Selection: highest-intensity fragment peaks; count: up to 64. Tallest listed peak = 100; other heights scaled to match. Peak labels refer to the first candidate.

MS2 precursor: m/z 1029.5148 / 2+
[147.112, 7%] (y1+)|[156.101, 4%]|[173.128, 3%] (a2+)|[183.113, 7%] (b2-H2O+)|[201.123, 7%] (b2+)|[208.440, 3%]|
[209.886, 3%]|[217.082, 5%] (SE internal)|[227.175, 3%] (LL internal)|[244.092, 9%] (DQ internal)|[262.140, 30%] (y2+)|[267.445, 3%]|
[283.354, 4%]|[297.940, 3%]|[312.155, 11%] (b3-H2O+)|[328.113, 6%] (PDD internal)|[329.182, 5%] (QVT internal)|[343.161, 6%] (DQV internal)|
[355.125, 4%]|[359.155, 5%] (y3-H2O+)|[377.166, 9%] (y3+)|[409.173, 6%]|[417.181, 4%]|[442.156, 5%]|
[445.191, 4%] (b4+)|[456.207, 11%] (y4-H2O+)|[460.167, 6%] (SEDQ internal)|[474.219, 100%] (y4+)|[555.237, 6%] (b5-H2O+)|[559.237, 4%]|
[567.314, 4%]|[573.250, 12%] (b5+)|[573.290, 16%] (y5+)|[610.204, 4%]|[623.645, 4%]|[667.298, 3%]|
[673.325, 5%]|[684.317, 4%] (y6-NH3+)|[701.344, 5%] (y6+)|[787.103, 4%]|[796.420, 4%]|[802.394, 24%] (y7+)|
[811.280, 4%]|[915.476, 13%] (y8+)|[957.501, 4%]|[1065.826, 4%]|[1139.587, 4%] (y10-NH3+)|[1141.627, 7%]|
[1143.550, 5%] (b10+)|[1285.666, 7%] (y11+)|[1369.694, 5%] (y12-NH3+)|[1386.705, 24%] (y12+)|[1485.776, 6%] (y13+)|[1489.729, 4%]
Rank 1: LSEDQVTEQLLTQVPDDK (99%)
Formula: C87H144N22O35 | Explained intensity: 79% | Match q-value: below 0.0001 | Precursor neutral mass: 2057.015 Da | Order taken from the database: L1-S2, E3-D4, E8-L10

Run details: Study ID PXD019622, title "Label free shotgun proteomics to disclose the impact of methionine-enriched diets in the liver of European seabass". Organism: Dicentrarchus labrax. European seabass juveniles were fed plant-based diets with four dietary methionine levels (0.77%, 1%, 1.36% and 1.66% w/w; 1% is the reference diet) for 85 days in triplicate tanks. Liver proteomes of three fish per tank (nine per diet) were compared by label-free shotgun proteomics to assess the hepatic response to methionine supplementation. Sample conditions: material: liver; time: 85 days of feeding. Protease for the digest: trypsin. Analysis was carried out on Q Exactive.